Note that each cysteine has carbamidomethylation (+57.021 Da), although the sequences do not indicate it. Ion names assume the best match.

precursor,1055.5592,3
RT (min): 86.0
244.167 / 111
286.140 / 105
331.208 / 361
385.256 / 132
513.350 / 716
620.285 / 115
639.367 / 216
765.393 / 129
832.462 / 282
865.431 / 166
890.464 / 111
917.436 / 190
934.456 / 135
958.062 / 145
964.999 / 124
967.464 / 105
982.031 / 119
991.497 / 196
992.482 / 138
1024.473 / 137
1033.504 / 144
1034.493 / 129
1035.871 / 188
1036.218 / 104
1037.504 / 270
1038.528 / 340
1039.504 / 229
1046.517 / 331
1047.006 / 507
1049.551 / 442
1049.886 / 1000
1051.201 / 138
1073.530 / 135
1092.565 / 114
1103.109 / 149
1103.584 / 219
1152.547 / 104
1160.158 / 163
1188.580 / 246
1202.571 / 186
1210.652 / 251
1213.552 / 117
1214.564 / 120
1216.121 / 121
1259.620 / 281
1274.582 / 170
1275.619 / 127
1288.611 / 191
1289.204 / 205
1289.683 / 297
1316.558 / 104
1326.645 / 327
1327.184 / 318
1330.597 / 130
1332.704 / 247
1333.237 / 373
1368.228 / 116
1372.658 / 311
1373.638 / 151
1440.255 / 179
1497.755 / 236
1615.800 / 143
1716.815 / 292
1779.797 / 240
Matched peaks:
* 286.140 = b2+
* 385.256 = y3+
* 513.350 = y4+
* 639.367 = y11++
* 832.462 = y14++
* 982.031 = y17++
* 1049.551 = prec-H2O+++
* 1049.886 = prec-NH3+++
* 1073.530 = b11+
* 1103.109 = y19++
* 1202.571 = b12+
* 1289.204 = y23++
* 1326.645 = b25++
* 1332.704 = y24++
* 1368.228 = y25++
* 1440.255 = y27++
* 1497.755 = y28++
Peptide: [Acetyl]-KDGSASGTTLLEALDCILPPTRPTDKPLR
Certainty: long shot, 25%
Not ruled out: K[Acetyl]DGSASGTTLLEALDCILPPTRPTDKPLR [long shot, 5%]
These differ only in where the modification sits.
Neutral mass: 3163.656 Da

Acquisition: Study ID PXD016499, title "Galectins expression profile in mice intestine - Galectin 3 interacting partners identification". Sampled organism(s): Mus musculus. Recorded for this sample: strain: C57BL/6; material: jejunum enterocytes. Protein cleavage by trypsin. MS2 fragmentation method: HCD.